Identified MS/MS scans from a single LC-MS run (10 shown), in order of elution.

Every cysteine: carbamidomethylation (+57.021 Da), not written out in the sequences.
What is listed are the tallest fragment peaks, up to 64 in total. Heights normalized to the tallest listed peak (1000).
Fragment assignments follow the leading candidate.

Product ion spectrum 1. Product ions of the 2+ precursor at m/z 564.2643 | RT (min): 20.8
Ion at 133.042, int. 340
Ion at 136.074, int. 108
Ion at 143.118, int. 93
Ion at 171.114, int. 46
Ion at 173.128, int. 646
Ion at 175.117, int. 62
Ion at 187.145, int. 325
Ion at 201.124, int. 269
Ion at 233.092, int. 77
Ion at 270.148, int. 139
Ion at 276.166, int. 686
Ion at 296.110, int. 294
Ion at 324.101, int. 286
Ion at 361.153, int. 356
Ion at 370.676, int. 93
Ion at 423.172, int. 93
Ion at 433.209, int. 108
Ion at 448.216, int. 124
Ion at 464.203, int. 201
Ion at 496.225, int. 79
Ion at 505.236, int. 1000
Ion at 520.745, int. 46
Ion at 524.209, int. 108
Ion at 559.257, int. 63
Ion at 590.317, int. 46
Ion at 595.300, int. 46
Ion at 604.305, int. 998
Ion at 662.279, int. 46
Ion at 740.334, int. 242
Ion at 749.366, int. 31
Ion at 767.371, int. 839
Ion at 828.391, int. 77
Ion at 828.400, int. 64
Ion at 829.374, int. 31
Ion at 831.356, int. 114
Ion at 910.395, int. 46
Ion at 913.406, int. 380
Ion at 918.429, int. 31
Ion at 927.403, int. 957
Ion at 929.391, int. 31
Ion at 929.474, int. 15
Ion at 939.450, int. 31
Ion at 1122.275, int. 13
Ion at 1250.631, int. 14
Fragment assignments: 175.117 -> y1 +R; 276.166 -> y2 +T; 448.216 -> y4 +GD; 505.236 -> y5 +G; 604.305 -> y6 +V; 767.371 -> y7 +Y; 927.403 -> y8 +C; 464.203 -> y8²⁺; 520.745 -> y9²⁺ +L; 201.124 -> b2 +SL; 361.153 -> b3 +C; 524.209 -> b4 +Y; 749.366 -> y7-H2O; 173.128 -> a2; 496.225 -> a4; 324.101 -> internal-CY; 423.172 -> internal-CYV; 133.042 -> Imm-C(cam); 136.074 -> Imm-Y
Proposed peptide: SLCYVGGDTR (confidence 90%)
Theoretical neutral mass: 1126.5077 Da

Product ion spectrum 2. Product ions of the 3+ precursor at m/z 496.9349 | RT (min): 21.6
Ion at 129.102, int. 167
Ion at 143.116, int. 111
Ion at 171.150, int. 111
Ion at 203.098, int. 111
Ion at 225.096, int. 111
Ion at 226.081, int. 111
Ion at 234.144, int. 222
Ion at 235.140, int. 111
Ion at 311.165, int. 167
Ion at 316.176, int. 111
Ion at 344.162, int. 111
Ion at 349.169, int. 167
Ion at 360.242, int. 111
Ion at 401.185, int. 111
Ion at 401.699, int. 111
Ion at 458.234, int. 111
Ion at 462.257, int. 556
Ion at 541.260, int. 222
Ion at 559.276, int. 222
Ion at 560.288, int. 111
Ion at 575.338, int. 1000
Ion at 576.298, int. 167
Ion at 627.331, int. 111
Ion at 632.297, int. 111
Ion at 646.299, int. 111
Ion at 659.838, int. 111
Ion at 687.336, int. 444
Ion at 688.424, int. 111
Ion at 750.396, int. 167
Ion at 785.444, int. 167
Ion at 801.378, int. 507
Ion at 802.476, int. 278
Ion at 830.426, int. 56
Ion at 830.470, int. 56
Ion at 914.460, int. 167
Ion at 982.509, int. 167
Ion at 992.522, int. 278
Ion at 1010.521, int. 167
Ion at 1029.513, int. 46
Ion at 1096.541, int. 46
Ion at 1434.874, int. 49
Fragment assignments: 234.144 -> y2 +SK; 349.169 -> y3 +D; 462.257 -> y4 +L; 575.338 -> y5 +I; 688.424 -> y6 +L; 802.476 -> y7 +N; 559.276 -> b5; 687.336 -> b6 +Q; 344.162 -> b6²⁺; 801.378 -> b7 +N; 401.185 -> b7²⁺; 914.460 -> b8 +L; 129.102 -> y1-H2O; 785.444 -> y7-NH3; 311.165 -> b3-H2O; 541.260 -> b5-H2O; 1010.521 -> b9-NH3
Proposed peptide: KAEETQNLILDSK (confidence 99%)
Theoretical neutral mass: 1487.7831 Da | From protein: Epidermal growth factor receptor substrate 15 (LOC101508239, A0A1S2Y823)

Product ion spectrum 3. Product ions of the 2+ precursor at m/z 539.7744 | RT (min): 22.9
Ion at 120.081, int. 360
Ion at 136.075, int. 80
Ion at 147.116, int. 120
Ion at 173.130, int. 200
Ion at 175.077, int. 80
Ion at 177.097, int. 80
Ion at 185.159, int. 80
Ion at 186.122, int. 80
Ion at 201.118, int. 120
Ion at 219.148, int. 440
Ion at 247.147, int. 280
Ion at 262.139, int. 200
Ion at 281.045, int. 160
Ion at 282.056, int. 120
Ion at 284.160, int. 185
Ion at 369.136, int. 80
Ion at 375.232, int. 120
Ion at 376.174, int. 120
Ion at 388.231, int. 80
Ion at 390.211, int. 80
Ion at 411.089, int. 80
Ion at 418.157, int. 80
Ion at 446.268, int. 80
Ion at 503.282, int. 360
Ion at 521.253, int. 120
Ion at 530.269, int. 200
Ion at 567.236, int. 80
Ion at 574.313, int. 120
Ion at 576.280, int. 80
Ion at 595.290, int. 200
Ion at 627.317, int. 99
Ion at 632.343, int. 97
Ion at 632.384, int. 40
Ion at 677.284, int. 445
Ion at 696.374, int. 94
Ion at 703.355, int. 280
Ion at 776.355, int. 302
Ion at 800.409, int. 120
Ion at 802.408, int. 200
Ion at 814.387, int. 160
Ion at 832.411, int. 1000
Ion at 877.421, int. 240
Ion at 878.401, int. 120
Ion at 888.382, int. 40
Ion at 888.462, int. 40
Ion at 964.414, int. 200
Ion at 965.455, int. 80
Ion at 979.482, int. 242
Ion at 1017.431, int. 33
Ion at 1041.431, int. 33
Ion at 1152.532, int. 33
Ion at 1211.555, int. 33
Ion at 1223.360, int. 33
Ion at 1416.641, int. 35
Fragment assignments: 262.139 -> y2 +DK; 446.268 -> y4 +AL; 503.282 -> y5 +G; 574.313 -> y6 +A; 703.355 -> y7 +E; 832.411 -> y8 +E; 979.482 -> y9 +F; 247.147 -> b2 +VF; 814.387 -> y8-H2O; 219.148 -> a2; 120.081 -> Imm-F
Proposed peptide: VFEEAGALDK (confidence 99%)
Theoretical neutral mass: 1077.5342 Da | From protein: Dihydroorotase, mitochondrial (LOC101506334, A0A1S2YJ66)

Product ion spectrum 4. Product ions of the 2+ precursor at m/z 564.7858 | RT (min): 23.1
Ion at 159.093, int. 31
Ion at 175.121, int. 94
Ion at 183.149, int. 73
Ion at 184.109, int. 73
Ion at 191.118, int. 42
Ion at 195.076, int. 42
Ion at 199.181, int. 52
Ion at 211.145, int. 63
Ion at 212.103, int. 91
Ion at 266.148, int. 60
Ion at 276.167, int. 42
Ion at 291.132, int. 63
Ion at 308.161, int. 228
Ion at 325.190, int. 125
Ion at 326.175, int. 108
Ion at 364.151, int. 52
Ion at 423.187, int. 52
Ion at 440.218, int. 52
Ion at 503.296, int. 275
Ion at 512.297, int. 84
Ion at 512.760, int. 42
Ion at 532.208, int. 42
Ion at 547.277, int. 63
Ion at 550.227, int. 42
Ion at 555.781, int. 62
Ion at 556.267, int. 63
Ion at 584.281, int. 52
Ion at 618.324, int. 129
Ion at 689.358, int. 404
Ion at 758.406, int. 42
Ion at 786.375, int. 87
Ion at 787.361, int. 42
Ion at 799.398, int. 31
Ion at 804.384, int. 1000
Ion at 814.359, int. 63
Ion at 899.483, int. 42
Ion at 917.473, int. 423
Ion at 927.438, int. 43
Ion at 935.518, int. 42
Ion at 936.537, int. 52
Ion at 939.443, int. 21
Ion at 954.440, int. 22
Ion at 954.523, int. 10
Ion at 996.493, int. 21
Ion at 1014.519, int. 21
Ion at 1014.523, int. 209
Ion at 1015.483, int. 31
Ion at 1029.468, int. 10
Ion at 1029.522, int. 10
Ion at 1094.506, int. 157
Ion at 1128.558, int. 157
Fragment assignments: 175.121 -> y1 +R; 276.167 -> y2 +T; 503.296 -> y4 +NL; 618.324 -> y5 +D; 689.358 -> y6 +A; 804.384 -> y7 +D; 917.473 -> y8 +L; 1014.523 -> y9 +P; 212.103 -> b2 +NP; 325.190 -> b3 +L; 440.218 -> b4 +D; 954.440 -> b9; 786.375 -> y7-H2O; 787.361 -> y7-NH3; 195.076 -> b2-NH3; 308.161 -> b3-NH3; 423.187 -> b4-NH3; 184.109 -> a2; 555.781 -> prec-H2O²⁺; 556.267 -> prec-NH3²⁺; 183.149 -> internal-PL-CO; 211.145 -> internal-PL; 326.175 -> internal-PLD
Proposed peptide: NPLDADNLTR (confidence 99%)
Theoretical neutral mass: 1127.5571 Da | From protein: Mitochondrial import receptor subunit TOM20-like (LOC101510534, A0A1S2XHX3)

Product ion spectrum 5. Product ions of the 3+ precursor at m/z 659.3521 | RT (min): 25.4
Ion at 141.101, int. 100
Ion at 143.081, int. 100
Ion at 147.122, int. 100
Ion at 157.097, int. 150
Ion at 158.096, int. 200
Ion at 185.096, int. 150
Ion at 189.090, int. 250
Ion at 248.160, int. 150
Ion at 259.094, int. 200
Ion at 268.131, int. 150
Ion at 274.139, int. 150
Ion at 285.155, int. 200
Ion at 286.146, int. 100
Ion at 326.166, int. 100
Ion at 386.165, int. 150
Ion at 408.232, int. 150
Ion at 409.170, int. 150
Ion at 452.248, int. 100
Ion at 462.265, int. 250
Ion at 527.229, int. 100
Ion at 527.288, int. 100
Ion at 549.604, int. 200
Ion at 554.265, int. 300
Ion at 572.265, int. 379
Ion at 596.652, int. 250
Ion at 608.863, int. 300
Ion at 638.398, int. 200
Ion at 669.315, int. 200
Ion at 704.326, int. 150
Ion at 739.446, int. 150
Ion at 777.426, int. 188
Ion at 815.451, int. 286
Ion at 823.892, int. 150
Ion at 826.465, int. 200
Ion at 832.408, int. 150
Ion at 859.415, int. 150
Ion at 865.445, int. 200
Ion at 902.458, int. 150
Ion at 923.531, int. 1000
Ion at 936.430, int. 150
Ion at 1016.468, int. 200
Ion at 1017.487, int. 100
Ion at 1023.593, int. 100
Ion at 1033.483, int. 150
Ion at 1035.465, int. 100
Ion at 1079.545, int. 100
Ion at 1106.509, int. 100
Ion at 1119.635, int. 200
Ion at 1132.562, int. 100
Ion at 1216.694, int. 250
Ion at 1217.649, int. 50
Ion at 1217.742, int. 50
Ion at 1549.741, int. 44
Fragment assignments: 638.398 -> y5; 739.446 -> y6 +T; 826.465 -> y7 +S; 923.531 -> y8 +P; 462.265 -> y8²⁺; 1119.635 -> y10 +PV; 1216.694 -> y11 +P; 608.863 -> y11²⁺; 189.090 -> b2 +ST; 268.131 -> b3-H2O; 936.430 -> b10-H2O; 1132.562 -> b12-H2O; 274.139 -> internal-SVS; 386.165 -> internal-PSNS; 572.265 -> internal-PSNSVS
Proposed peptide: STPSNSVSPPVPSTLQHLK (confidence 90%)
Theoretical neutral mass: 1975.0375 Da | From protein: Probable 26S proteasome non-ATPase regulatory subunit 3 (LOC101499693, A0A1S2Y9C6)

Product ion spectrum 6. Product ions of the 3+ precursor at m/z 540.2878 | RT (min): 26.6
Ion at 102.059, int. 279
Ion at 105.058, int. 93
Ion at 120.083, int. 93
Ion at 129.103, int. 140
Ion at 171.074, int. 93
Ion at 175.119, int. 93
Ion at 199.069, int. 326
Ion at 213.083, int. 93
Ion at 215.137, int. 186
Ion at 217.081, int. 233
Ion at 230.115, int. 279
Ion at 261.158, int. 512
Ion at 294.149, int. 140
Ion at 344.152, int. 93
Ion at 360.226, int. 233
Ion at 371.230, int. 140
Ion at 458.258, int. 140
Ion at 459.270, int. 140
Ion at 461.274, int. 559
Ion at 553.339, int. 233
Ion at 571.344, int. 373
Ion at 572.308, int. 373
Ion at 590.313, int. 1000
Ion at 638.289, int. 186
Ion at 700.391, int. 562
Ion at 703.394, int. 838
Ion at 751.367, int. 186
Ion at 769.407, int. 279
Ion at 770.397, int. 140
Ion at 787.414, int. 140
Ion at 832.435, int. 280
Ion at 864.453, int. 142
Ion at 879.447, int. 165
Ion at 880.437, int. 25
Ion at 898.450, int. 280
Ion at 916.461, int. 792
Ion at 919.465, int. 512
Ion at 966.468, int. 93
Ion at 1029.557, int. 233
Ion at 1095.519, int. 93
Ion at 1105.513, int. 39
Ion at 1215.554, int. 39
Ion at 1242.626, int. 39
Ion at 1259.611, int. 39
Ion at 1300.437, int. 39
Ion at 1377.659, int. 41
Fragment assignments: 261.158 -> y2 +NK; 360.226 -> y3 +V; 461.274 -> y4 +T; 590.313 -> y5 +E; 703.394 -> y6 +I; 832.435 -> y7 +E; 919.465 -> y8 +S; 1377.659 -> y12; 371.230 -> b3 +KIE; 458.258 -> b4 +S; 571.344 -> b5 +L; 700.391 -> b6 +E; 787.414 -> b7 +S; 916.461 -> b8 +E; 1029.557 -> b9 +I; 129.103 -> y1-H2O; 572.308 -> y5-H2O; 553.339 -> b5-H2O; 769.407 -> b7-H2O; 770.397 -> b7-NH3; 898.450 -> b8-H2O; 1242.626 -> b11-NH3; 199.069 -> internal-ES-H2O; 217.081 -> internal-ES
Proposed peptide: KIESLESEIETVNK (confidence 99%)
Theoretical neutral mass: 1617.8461 Da | From protein: WEB family protein At5g16730, chloroplastic-like (LOC101498683, A0A1S2YXA1)

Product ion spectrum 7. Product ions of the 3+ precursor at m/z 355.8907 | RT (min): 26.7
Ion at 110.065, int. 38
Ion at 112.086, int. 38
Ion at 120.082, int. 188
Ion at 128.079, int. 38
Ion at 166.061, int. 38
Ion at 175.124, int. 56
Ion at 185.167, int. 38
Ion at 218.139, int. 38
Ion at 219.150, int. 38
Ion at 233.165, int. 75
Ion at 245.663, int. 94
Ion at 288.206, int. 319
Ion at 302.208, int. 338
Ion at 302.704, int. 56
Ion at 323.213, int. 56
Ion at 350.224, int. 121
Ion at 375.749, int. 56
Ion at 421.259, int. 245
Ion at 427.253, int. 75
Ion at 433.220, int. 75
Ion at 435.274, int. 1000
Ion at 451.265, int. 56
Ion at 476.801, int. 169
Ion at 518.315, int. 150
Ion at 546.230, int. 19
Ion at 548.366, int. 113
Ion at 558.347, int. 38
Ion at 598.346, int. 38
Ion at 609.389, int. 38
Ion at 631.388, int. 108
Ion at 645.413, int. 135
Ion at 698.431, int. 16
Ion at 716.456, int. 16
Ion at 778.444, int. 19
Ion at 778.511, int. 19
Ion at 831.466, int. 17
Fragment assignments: 288.206 -> y2 +LR; 435.274 -> y3 +F; 218.139 -> y3²⁺; 548.366 -> y4 +I; 645.413 -> y5 +P; 323.213 -> y5²⁺; 716.456 -> y6 +A; 427.253 -> y7²⁺ +H; 476.801 -> y8²⁺ +V; 350.224 -> b3 +IVH; 421.259 -> b4 +A; 518.315 -> b5 +P; 631.388 -> b6 +I; 185.167 -> a2; 120.082 -> Imm-F
Proposed peptide: IVHAPIFLR (confidence 99%)
Theoretical neutral mass: 1064.6495 Da | From protein: Protein N-terminal glutamine amidohydrolase (LOC101511201, A0A1S2Z2I5)

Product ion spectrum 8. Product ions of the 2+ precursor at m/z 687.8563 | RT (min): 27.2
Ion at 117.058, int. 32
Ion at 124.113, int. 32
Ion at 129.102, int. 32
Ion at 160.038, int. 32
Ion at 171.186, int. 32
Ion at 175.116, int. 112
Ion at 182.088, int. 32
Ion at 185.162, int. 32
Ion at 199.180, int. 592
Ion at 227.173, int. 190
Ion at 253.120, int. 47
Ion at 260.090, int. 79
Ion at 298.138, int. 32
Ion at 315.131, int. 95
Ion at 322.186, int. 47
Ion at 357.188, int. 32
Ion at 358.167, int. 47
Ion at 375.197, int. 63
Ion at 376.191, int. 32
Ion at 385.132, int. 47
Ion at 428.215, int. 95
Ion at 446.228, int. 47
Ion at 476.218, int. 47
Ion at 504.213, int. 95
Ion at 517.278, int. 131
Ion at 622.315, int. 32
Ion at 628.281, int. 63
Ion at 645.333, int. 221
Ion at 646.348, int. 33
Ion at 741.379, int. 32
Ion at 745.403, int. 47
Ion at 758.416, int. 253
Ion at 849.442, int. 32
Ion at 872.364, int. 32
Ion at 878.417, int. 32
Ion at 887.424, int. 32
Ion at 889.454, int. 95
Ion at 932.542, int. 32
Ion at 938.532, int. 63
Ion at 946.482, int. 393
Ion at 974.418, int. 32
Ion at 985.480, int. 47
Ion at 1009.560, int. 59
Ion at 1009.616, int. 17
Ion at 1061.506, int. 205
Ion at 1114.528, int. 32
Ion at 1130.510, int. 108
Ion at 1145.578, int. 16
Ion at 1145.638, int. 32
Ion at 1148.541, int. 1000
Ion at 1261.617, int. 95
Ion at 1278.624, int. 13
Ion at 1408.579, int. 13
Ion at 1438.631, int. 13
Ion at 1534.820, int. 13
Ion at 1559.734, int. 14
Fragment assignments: 175.116 -> y1 +R; 375.197 -> y3 +AE; 446.228 -> y4 +A; 517.278 -> y5 +A; 645.333 -> y6 +Q; 758.416 -> y7 +L; 889.454 -> y8 +M; 946.482 -> y9 +G; 1061.506 -> y10 +D; 1148.541 -> y11 +S; 1261.617 -> y12 +I; 227.173 -> b2 +II; 357.188 -> y3-H2O; 358.167 -> y3-NH3; 741.379 -> y7-NH3; 1130.510 -> y11-H2O; 622.315 -> y12-H2O²⁺; 199.180 -> a2; 260.090 -> internal-SDG
Proposed peptide: IISDGMLQAAAER (confidence 99%)
Theoretical neutral mass: 1373.6973 Da | From protein: Malic enzyme (LOC101512359, A0A1S2YUH5)

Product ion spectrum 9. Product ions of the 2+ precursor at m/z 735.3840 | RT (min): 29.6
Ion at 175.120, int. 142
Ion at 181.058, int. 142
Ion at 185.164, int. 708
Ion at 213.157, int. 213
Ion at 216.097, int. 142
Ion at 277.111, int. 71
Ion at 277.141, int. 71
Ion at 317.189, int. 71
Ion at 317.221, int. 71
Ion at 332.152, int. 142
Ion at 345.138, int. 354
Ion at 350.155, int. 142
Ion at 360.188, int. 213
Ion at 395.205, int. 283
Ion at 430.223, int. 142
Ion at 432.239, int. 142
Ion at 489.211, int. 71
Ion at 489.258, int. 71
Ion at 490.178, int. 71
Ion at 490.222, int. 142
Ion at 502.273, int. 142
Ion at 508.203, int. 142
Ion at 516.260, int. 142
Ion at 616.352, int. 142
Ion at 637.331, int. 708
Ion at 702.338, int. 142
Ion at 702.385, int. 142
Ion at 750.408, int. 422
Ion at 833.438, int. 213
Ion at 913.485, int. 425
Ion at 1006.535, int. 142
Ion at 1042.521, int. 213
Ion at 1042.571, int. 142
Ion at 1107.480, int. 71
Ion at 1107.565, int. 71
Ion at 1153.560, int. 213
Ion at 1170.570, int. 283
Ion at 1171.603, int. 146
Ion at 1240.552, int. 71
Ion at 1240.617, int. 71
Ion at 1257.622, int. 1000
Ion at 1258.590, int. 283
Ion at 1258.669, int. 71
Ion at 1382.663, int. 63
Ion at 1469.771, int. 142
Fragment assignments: 175.120 -> y1 +R; 395.205 -> y3 +YG; 637.331 -> y5 +LE; 750.408 -> y6 +I; 913.485 -> y7 +Y; 1042.521 -> y8 +E; 1170.570 -> y9 +Q; 1257.622 -> y10 +S; 213.157 -> b2 +VI; 833.438 -> b7; 1153.560 -> y9-NH3; 702.338 -> b6-H2O; 185.164 -> a2; 1469.771 -> prec; 216.097 -> internal-SQ; 345.138 -> internal-SQE; 508.203 -> internal-SQEY
Proposed peptide: VISQEYILEYGR (confidence 99%)
Theoretical neutral mass: 1468.7562 Da

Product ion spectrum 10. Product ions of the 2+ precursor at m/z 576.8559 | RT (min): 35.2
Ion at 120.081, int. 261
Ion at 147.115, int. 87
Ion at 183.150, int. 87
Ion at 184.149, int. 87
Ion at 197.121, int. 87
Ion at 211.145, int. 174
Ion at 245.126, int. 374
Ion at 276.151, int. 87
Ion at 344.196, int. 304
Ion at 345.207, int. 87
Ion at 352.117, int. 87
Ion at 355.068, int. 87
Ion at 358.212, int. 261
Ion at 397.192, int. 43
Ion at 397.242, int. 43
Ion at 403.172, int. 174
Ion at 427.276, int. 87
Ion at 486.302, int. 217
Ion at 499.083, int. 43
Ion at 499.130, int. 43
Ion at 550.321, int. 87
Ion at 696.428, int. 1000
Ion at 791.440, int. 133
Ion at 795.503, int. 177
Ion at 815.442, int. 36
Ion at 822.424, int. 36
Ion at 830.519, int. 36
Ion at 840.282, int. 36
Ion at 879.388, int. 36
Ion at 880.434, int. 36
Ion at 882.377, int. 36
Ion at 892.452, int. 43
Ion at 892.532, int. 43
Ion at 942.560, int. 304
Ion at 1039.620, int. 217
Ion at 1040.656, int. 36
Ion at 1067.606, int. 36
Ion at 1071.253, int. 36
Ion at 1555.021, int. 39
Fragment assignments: 147.115 -> y1 +K; 276.151 -> y2 +E; 696.428 -> y6; 795.503 -> y7 +V; 942.560 -> y8 +F; 1039.620 -> y9 +P; 211.145 -> b2 +LP; 358.212 -> b3 +F; 183.150 -> a2; 245.126 -> internal-PF; 344.196 -> internal-PFV; 550.321 -> internal-PLPLE; 120.081 -> Imm-F
Proposed peptide: LPFVPLPLEK (confidence 99%)
Theoretical neutral mass: 1151.6954 Da | From protein: 4-hydroxy-tetrahydrodipicolinate synthase (LOC101496218, A0A1S2Y771)

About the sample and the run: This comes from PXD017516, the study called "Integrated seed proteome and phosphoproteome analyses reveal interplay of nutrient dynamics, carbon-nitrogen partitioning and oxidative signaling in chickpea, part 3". Taxon: Cicer arietinum. Phosphoproteome study of chickpea seeds across three sequential developmental phases (nutrient synthesis, accumulation and utilization), spanning the photoheterotrophic developing seed to mature and germinating seeds. TiO2-enriched phosphopeptides from each phase were analysed in triplicate. For digestion, trypsin was used. The instrument was TripleTOF 6600.